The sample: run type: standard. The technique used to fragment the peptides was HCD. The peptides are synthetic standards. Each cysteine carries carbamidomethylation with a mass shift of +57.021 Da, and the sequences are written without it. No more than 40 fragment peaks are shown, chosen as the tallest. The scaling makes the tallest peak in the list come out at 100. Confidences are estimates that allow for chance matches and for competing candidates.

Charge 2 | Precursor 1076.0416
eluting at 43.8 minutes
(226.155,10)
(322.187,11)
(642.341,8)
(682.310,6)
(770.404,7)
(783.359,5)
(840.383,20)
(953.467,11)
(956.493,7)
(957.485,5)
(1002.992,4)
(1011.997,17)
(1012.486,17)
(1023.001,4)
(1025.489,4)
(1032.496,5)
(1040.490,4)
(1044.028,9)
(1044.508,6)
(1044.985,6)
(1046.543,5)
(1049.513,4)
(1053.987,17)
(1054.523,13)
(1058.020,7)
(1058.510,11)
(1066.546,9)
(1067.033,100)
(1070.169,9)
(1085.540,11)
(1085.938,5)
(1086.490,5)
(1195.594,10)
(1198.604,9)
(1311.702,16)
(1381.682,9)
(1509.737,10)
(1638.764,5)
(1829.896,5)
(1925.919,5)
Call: KPSSLEQWEILGTSSGEFR [99%]
Modifications: none; Molecular formula: C95H147N25O32; Bonds covered: 12 of 18
Identified fragments: b2+ at 226.155, y2+ at 322.187, b6+ at 642.341, y6+ at 682.310, b7+ at 770.404, y7+ at 783.359, y8+ at 840.383, y9+ at 953.467, b8+ at 956.493, y18-H2O++ at 1002.992, y18++ at 1011.997, y10-NH3+ at 1049.513, y10+ at 1066.546, precursor-H2O++ at 1067.033, b9+ at 1085.540, y11+ at 1195.594, b10+ at 1198.604, b11+ at 1311.702, y12+ at 1381.682, y13+ at 1509.737, y14+ at 1638.764, b17+ at 1829.896, y17+ at 1925.919